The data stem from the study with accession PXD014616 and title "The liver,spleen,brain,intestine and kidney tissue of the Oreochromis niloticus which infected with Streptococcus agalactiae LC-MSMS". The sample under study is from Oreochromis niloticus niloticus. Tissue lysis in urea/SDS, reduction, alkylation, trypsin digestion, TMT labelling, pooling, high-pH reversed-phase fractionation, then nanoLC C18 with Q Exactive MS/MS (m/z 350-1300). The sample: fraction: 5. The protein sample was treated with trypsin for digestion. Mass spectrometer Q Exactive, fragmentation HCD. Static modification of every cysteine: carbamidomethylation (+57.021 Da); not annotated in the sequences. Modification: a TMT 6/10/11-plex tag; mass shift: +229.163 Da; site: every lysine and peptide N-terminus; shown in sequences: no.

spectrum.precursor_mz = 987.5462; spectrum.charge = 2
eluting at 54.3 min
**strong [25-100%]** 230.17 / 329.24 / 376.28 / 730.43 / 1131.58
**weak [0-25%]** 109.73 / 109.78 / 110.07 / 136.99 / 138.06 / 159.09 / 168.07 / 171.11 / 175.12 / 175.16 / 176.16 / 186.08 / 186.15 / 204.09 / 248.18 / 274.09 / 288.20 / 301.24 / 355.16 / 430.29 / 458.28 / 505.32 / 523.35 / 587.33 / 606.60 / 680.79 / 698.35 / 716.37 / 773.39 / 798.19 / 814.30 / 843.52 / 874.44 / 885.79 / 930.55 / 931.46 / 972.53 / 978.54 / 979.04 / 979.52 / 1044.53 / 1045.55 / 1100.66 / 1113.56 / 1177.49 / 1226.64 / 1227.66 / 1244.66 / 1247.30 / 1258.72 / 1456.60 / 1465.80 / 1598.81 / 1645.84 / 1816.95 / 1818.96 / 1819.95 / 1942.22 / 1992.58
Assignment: VEEEGTGISLPQEK, 99%
Monoisotopic mass: 1973.0723 Da | Mass error: +2.8 ppm | Explained intensity: 77% | Bonds covered: 12 of 13 | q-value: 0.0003 | Source protein: Alpha-2-macroglobulin (LOC100699086, I3J8W9) | Species: Oreochromis niloticus | Precursor neutral mass: 1973.078 Da
Peak labels: internal-GI at 171.11, cleaved tag at 230.17, a1 at 301.24, b1 at 329.24, internal-PQE at 355.16, y1 at 376.28, a2 at 430.29, b2 at 458.28, y2 at 505.32, b3 at 587.33, b4-H2O at 698.35, b4 at 716.37, y4 at 730.43, b5 at 773.39, y5 at 843.52, b6 at 874.44, y6 at 930.55, b7 at 931.46, parent-H2O++ at 978.54, parent-NH3++ at 979.04, b8 at 1044.53, y8 at 1100.66, b9-H2O at 1113.56, b9 at 1131.58, b10-H2O at 1226.64, b10 at 1244.66, y10 at 1258.72, b13 at 1598.81, y13 at 1645.84